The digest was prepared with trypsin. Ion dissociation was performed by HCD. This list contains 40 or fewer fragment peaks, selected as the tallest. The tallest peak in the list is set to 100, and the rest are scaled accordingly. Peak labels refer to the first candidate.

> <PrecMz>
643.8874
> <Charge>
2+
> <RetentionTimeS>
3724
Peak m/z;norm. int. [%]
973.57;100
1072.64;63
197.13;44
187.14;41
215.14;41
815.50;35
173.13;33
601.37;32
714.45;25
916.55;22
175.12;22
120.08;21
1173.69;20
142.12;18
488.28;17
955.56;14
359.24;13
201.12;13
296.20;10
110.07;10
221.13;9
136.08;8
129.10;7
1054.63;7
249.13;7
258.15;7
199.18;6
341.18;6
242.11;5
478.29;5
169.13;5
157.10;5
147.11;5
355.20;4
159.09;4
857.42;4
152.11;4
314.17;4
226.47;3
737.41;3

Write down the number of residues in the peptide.
Its length is 12 residues.

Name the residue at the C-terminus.
R, arginine.

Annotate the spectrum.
{"y1 +R": 175.12, "y3 +AL": 359.24, "y4 +E": 488.28, "y5 +L": 601.37, "y6 +I": 714.45, "y7 +T": 815.50, "y8 +T": 916.55, "y9 +G": 973.57, "y10 +V": 1072.64, "y11 +T": 1173.69, "b2 +IT": 215.14, "y9-H2O": 955.56, "y9-H2O++": 478.29, "y10-H2O": 1054.63, "b2-H2O": 197.13, "b3-H2O": 296.20, "a2": 187.14, "internal-VG-CO": 129.10, "internal-VG": 157.10, "internal-TV-CO": 173.13, "internal-TV": 201.12, "internal-TVG": 258.15, "internal-LEA": 314.17}

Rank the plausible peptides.
ITVGTTILEALR
Confidence in the match: 99%